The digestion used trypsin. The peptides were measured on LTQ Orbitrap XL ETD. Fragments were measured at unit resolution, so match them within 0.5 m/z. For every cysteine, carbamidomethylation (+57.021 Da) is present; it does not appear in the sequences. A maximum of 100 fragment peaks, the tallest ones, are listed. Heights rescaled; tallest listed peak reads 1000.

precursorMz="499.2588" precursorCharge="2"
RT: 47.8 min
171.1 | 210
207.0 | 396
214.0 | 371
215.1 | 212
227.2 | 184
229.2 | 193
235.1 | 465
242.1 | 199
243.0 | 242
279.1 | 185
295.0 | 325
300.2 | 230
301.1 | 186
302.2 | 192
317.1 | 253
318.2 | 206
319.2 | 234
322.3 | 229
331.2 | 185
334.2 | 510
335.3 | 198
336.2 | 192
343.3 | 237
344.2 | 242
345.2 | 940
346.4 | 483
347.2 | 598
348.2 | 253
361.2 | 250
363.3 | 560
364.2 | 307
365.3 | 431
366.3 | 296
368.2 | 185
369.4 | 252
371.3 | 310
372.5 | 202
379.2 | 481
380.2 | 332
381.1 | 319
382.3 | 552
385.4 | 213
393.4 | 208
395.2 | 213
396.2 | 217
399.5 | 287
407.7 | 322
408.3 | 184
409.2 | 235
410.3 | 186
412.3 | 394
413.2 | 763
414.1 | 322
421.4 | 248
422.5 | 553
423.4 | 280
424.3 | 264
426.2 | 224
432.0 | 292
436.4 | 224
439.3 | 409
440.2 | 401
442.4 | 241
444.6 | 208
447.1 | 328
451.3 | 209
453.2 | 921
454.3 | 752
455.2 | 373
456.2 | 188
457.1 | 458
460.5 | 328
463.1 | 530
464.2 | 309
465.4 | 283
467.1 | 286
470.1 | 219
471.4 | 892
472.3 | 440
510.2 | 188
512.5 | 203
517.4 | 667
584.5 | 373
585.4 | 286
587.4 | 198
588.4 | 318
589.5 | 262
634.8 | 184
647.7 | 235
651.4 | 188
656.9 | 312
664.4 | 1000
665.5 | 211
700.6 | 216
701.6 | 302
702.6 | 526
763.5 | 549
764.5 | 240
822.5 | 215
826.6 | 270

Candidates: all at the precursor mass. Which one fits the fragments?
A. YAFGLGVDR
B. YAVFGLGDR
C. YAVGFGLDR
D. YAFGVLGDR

Candidate B: YAVFGLGDR.

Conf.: 95%
Marked peaks: 235.1 (b2); 334.2 (b3); 347.2 (y3); 382.3 (y7²⁺); 460.5 (y4); 517.4 (y5); 651.4 (b6); 664.4 (y6); 665.5 (y6 isotope); 763.5 (y7); 764.5 (y7 isotope)